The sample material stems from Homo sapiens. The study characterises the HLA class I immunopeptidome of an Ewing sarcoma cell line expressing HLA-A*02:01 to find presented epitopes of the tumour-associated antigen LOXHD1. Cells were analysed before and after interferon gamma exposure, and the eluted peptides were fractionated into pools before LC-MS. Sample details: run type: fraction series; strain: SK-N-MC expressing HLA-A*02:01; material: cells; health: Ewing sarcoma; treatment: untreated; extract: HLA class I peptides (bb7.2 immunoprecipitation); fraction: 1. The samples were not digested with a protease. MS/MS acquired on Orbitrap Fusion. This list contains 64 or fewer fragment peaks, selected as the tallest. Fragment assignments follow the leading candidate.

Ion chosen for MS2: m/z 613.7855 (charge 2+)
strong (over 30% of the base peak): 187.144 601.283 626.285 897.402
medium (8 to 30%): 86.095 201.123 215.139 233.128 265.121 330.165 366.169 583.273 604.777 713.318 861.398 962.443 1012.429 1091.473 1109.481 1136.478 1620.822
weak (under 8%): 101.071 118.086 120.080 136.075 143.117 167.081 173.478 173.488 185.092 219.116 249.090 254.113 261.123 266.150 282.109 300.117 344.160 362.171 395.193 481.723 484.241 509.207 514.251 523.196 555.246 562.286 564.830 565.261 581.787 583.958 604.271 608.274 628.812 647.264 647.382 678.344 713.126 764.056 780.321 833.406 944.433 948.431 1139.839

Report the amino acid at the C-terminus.
That is valine (V).

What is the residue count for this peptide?
11 residues.

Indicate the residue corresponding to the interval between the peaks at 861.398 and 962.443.
A gap of 101.045 fits threonine (T), residue mass 101.048.

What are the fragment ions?
mz,ion
626.285,y5+
601.283,b6+
187.144,a2+
897.402,y8+
330.165,b3+
1091.473,b10-H2O+
215.139,b2+
265.121,y2+
1012.429,y9+
366.169,y3+
861.398,b8+
962.443,b9+
583.273,b6-H2O+
233.128,int(PY-CO)
1109.481,b10+
713.318,y6+
604.777,precursor-H2O++
201.123,y2-CH4SO+
86.095,immonium L/I
344.160,int(PYT-H2O)
167.081,int(PS-H2O)
944.433,b9-H2O+
261.123,int(PY)
136.075,immonium Y
249.090,int(TM[Oxidation])
608.274,y5-H2O+
362.171,int(PYT)
581.787,precursor-CH4SO++
118.086,y1+
282.109,int(DPS-H2O)
562.286,y5-CH4SO+
509.207,int(PYTM[Oxidation])
514.251,b5+
185.092,int(PS)
948.431,y9-CH4SO+
833.406,a8+
300.117,int(DPS)

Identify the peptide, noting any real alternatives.
TLDPSSPYTM[Oxidation]V
ID confidence: 99%

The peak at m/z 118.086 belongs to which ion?
The ion at m/z 118.086 is y1+, corresponding to the last residue (V), charge 1+.

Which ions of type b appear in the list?
b2, b3, b5, b6, b8, b9 and b10.